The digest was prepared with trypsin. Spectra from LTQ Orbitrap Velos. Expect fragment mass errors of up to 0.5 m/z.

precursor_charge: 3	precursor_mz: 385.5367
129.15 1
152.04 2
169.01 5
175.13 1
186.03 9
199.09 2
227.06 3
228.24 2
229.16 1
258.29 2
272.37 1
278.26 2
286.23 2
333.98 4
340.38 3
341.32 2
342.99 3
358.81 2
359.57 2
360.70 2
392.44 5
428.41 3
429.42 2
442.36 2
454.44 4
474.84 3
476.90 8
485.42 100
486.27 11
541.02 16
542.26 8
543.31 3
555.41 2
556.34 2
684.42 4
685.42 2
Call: GQWVELTHGK - confident
PTMs: none; Formula: C52H79N15O15; Intensity explained: 55%; Backbone bonds with an ion: 4 of 9; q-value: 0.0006; Order taken from the database: G1-Q2, E5-L6, T7-K10
What each peak is: b2 or y5+++ 186.03 | y6++ 342.99 | y7++ 392.44 | y4 442.36 | y8++ 485.42 | y6 684.42 | y6 iso1 685.42